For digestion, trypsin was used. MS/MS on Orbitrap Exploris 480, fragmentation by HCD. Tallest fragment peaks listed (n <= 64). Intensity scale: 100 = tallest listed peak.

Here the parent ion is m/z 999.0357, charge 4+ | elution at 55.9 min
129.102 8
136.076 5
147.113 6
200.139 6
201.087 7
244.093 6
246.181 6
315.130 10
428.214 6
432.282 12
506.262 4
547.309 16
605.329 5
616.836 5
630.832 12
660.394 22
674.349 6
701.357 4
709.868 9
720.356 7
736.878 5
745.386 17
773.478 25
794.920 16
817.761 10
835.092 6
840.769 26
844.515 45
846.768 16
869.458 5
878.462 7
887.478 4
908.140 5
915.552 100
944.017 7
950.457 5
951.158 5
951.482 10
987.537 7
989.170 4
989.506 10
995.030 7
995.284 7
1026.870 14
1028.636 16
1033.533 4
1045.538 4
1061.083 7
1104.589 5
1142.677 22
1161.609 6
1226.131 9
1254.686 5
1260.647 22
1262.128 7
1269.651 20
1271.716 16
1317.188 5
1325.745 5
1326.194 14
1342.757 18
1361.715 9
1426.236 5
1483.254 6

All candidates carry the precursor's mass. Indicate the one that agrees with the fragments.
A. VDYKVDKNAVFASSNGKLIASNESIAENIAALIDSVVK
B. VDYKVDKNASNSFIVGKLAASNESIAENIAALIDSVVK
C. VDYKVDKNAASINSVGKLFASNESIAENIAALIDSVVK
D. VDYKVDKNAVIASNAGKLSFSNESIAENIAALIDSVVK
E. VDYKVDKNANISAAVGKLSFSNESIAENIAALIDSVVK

Best fit: E
Per candidate, the matched b and y ions number 32 for A, 33 for B, 33 for C, 35 for D and 38 for E.

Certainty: 0.99
Assignments: {"129.102": "y1-H2O", "136.076": "imm. Y", "147.113": "y1", "201.087": "internal AE", "244.093": "internal NE", "246.181": "y2", "315.130": "internal AEN", "428.214": "internal IAEN", "432.282": "y4", "506.262": "b4", "547.309": "y5", "605.329": "b5", "630.832": "b11 2+", "660.394": "y6", "674.349": "b12 2+", "701.357": "b13-NH3 2+", "709.868": "b13 2+", "720.356": "b6", "736.878": "b14-NH3 2+", "745.386": "b14 2+", "773.478": "y7", "794.920": "b15 2+", "817.761": "b23 3+", "844.515": "y8", "846.768": "b24 3+", "887.478": "b17 2+", "908.140": "b26 3+", "915.552": "y9", "944.017": "b18 2+", "951.158": "b27 3+", "987.537": "b19 2+", "989.170": "b28 3+", "989.506": "b28 3+ 13C", "1026.870": "b29 3+", "1028.636": "y10", "1033.533": "b9", "1045.538": "y20-NH3 2+", "1104.589": "b21 2+", "1142.677": "y11", "1161.609": "b22 2+", "1226.131": "b23 2+", "1254.686": "y12-NH3", "1269.651": "b24 2+", "1271.716": "y12", "1317.188": "b25-H2O 2+", "1325.745": "y13-NH3", "1326.194": "b25 2+", "1342.757": "y13", "1361.715": "b26 2+", "1426.236": "b27 2+", "1483.254": "b28 2+"}